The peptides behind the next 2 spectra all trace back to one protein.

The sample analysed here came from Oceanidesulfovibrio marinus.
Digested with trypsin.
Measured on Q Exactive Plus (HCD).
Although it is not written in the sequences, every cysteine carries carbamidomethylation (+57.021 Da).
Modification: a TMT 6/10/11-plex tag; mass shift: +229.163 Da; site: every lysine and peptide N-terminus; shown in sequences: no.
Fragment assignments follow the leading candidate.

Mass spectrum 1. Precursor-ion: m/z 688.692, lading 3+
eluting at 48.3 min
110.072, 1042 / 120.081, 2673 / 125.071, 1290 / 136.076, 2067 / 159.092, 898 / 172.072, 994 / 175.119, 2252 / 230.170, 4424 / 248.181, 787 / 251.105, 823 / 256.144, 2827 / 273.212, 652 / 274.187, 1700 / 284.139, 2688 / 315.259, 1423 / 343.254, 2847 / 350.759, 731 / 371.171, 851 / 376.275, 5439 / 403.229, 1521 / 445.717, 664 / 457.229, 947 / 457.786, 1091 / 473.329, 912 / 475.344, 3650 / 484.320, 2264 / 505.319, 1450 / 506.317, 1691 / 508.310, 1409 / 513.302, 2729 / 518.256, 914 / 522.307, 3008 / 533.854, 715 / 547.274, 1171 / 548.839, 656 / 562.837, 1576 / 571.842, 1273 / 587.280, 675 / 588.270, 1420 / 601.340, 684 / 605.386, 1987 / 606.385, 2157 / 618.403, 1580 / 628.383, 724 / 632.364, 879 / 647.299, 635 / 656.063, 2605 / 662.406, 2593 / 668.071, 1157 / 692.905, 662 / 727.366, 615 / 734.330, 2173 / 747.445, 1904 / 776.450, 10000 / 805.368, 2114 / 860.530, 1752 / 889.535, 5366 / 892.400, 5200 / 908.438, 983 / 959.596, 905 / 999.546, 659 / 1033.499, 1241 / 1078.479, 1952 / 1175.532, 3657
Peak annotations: 136.076 imm Y, 159.092 imm W, 172.072 int(GN), 175.119 y1, 230.170 whole tag, 256.144 int(PW-CO), 274.187 y2, 284.139 int(PW), 315.259 a1, 343.254 b1, 371.171 int(PWS), 403.229 y3, 506.317 b2, 518.256 y4, 588.270 y10^2, 605.386 b3, 647.299 y5, 662.406 b4, 734.330 y6, 776.450 b5, 805.368 y7, 889.535 b6, 892.400 y8, 1078.479 y9, 1175.532 y10
Likeliest peptide: IYVGNLPWSASEDEVR [99%]

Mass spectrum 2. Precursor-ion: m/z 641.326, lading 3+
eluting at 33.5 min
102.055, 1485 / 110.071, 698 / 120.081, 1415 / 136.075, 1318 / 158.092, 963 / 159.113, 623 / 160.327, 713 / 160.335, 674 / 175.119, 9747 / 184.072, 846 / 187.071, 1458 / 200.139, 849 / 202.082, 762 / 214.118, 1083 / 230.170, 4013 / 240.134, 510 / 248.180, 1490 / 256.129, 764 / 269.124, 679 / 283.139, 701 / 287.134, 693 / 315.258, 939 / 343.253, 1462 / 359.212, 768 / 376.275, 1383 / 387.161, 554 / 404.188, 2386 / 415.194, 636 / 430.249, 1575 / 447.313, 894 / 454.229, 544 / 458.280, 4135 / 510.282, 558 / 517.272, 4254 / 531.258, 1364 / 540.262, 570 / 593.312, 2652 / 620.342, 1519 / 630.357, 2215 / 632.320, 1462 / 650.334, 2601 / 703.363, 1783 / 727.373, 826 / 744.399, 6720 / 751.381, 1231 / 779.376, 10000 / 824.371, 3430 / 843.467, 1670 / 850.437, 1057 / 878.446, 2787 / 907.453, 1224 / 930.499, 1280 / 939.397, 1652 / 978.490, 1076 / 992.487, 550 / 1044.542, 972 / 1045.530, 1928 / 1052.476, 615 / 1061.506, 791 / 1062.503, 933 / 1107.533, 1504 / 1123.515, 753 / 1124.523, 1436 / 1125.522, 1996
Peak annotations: 102.055 imm E, 136.075 imm Y, 158.092 y1-NH3, 175.119 y1, 184.072 int(NS-H2O), 187.071 int(GE), 202.082 int(NS), 214.118 int(VN), 230.170 whole tag, 359.212 b1, 387.161 y3-NH3, 404.188 y3, 415.194 int(NSVN), 430.249 b2, 517.272 y4, 593.312 b3, 630.357 y5, 632.320 b4-H2O, 650.334 b4, 727.373 y6-NH3, 744.399 y6, 751.381 a5, 779.376 b5, 843.467 y7, 878.446 b6, 930.499 y8, 992.487 b7, 1044.542 y9, 1061.506 b8-H2O, 1062.503 b8-H2O 13C
Likeliest peptide: EAYGEVNSVNLINDR [90%]

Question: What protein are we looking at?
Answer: RNA-binding protein (DQK91_13565, A0A6P1ZFQ6).

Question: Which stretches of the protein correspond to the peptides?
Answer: IYVGNLPWSASEDEVR (5-20), EAYGEVNSVNLINDR (24-38).

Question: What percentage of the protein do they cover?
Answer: Sequence coverage: 31/87 residues, 36%.